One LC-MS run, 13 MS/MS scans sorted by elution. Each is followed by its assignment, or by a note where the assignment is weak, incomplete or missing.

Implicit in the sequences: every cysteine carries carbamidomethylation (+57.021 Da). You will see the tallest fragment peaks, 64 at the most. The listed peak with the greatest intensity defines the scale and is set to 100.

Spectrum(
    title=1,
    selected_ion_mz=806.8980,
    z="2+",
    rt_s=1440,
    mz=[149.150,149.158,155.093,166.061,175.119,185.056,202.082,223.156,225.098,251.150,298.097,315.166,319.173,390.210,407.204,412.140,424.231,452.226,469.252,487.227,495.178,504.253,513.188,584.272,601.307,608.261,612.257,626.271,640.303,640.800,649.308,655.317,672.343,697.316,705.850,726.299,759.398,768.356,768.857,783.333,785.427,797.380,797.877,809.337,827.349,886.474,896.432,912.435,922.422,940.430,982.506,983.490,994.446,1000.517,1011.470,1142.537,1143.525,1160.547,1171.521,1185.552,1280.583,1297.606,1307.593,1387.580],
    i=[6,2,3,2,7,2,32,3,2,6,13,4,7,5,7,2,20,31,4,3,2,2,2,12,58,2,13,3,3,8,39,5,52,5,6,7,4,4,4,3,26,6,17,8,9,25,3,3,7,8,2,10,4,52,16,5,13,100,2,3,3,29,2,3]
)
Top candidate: no peptide assigned
A peptide near this m/z would explain some peaks: SNIHCNTIAPNAGSR (2+), giving 175.119 (y1), 202.082 (b2), 315.166 (b3), 319.173 (y3), 390.210 (y4), 452.226 (b4), 504.253 (y5), 601.307 (y6), 612.257 (b5), 672.343 (y7), 726.299 (b6), 785.427 (y8), 827.349 (b7), 886.474 (y9), 940.430 (b8), 1000.517 (y10), 1011.470 (b9), 1160.547 (y11), 1297.606 (y12)

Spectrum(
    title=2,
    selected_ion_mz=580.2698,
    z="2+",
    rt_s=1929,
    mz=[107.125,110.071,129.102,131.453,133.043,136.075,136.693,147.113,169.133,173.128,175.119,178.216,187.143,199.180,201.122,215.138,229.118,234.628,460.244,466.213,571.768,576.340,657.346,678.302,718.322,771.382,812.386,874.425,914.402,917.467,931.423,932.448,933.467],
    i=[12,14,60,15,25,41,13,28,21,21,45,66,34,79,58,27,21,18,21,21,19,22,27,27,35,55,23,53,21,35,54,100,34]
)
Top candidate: DLCNTHLMR (80%) or something unlisted (20%)
Marked peaks: 110.071 (imm. H), 133.043 (imm. C(cam)), 175.119 (y1), 201.122 (a2), 229.118 (b2), 466.213 (y7^2), 657.346 (y5), 771.382 (y6), 914.402 (y7-NH3), 931.423 (y7)

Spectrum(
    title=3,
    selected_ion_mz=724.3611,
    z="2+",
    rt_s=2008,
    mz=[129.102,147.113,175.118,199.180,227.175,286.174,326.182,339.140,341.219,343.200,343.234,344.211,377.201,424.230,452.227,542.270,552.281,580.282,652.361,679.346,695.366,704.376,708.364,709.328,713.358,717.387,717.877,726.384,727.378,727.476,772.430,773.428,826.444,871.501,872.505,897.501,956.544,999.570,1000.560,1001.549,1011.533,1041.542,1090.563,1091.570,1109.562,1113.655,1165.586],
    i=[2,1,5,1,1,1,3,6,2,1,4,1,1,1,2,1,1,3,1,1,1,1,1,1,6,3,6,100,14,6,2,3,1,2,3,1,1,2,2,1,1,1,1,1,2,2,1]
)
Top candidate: not identified

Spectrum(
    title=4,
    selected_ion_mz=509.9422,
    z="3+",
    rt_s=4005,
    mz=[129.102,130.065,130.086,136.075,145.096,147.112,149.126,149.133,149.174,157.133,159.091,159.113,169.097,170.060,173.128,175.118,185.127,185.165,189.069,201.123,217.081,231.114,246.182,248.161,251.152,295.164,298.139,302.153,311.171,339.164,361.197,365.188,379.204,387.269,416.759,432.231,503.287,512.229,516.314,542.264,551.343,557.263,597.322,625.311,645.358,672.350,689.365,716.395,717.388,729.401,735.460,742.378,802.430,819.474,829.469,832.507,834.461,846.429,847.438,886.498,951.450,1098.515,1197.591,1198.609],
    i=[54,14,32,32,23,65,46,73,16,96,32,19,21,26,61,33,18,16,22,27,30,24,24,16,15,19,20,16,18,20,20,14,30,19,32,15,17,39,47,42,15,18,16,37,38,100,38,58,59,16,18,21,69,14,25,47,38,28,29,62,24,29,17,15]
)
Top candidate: unknown

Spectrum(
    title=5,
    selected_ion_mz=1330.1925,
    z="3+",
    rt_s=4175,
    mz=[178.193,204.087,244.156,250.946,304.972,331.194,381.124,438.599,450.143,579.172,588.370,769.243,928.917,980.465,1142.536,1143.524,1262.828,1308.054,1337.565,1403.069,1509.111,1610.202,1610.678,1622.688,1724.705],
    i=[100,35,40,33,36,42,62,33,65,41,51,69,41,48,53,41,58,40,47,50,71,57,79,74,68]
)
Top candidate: no peptide assigned

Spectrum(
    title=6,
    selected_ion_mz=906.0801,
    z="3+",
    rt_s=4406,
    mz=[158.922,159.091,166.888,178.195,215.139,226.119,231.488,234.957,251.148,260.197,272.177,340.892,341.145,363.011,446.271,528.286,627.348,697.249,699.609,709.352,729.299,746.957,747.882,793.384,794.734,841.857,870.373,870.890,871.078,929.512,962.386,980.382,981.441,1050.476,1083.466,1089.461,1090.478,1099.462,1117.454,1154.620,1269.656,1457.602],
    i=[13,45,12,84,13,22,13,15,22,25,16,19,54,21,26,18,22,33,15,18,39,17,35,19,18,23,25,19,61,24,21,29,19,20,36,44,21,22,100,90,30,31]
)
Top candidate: none found

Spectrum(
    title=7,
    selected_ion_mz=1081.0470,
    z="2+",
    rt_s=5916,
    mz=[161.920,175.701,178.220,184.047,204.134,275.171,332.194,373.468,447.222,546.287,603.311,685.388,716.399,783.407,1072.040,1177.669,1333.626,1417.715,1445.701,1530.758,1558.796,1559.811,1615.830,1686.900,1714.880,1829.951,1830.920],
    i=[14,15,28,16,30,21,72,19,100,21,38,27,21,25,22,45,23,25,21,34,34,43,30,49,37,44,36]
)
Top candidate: unidentified

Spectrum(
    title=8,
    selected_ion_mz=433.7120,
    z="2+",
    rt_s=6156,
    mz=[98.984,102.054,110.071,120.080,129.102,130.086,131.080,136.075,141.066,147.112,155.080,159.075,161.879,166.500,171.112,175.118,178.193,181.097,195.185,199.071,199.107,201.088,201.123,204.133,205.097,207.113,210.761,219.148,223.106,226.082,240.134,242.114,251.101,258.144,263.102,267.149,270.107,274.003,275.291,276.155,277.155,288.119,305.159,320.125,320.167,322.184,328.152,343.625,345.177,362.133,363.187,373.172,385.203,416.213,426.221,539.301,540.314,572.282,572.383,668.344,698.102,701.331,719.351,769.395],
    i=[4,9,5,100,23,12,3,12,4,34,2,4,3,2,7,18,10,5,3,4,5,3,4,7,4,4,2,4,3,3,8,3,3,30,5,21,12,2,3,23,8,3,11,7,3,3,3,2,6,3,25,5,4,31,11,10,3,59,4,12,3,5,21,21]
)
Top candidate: FGCQVAGK (55%) or something unlisted (45%)
Marked peaks: 120.080 (imm. F), 129.102 (y1-H2O), 130.086 (y1-NH3), 147.112 (y1), 204.133 (y2), 205.097 (b2), 258.144 (y3-NH3), 719.351 (y7)

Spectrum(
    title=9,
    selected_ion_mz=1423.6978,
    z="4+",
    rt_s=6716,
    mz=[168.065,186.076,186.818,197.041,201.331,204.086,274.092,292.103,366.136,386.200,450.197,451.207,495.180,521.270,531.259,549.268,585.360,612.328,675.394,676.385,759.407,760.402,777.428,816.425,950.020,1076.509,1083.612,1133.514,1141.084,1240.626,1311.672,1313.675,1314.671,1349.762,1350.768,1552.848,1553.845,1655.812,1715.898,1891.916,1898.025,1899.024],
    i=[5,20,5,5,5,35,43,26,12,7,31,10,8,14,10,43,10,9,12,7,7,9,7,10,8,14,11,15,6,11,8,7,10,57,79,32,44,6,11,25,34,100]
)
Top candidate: none found

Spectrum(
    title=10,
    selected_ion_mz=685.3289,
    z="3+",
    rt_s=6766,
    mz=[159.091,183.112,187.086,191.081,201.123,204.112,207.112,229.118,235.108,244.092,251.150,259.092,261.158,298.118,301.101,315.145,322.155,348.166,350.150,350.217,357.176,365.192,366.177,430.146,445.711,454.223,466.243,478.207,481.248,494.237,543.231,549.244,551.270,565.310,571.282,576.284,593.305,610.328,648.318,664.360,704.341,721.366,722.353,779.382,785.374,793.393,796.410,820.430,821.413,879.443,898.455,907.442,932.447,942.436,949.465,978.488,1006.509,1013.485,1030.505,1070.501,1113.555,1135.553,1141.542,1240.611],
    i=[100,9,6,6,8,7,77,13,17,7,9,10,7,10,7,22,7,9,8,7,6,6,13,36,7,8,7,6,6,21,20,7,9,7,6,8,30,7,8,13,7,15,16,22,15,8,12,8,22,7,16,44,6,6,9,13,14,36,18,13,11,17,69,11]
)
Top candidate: unidentified

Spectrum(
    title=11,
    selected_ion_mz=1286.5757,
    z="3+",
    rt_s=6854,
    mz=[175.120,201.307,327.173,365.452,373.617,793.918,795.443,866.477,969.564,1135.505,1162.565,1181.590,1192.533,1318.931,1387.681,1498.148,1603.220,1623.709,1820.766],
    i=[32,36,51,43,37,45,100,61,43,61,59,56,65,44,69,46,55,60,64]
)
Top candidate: not identified

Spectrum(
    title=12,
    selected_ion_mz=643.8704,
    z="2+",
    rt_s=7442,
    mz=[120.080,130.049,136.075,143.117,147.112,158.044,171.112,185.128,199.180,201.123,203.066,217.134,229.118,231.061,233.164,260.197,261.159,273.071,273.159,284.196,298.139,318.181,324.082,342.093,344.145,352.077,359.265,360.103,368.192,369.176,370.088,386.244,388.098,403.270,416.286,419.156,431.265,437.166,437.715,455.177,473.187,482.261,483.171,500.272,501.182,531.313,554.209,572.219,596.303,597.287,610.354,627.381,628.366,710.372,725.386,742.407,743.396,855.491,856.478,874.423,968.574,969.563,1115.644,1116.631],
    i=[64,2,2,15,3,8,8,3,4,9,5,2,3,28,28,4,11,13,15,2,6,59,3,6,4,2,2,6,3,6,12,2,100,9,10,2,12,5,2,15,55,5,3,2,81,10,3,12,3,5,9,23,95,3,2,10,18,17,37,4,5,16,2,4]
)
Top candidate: no reliable match
A peptide near this m/z would explain some peaks: GLFIIDPNGVIK (2+), giving 147.112 (y1), 171.112 (b2), 260.197 (y2), 318.181 (b3), 359.265 (y3), 416.286 (y4), 431.265 (b4), 627.381 (y6), 742.407 (y7), 855.491 (y8), 968.574 (y9), 1115.644 (y10)

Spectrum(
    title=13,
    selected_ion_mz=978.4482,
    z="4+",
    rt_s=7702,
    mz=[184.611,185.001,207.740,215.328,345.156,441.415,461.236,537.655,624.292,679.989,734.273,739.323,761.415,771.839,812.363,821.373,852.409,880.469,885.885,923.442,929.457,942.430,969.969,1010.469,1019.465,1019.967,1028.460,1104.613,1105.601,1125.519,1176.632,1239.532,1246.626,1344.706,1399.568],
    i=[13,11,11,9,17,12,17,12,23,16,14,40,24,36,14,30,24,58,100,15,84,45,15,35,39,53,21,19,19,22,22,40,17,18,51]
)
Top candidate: (-17.03)-QGDQPVRCGQFDGLVELATICALCNDSALDYNEAK (90%)
Marked peaks: 345.156 (internal ICA), 461.236 (y4), 624.292 (y5), 739.323 (y6), 812.363 (b15-NH3^2), 852.409 (y7), 923.442 (y8), 1010.469 (y9), 1019.465 (b19-NH3^2), 1019.967 (b19-NH3^2 isotope), 1125.519 (y10), 1239.532 (y11), 1399.568 (y12)

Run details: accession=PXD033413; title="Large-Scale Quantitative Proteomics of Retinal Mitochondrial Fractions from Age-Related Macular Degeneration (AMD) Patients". The sample was prepared from Homo sapiens. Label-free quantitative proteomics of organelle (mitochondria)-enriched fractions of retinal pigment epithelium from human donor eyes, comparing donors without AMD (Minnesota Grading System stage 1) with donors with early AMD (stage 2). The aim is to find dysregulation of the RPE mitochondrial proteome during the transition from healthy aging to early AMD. Sample details: material: retinal pigment epithelium, organelle-enriched fraction; clinical group: early AMD (Minnesota Grading System stage 2). The proteins underwent trypsin digestion. The mass spectrometer was Orbitrap Fusion Lumos.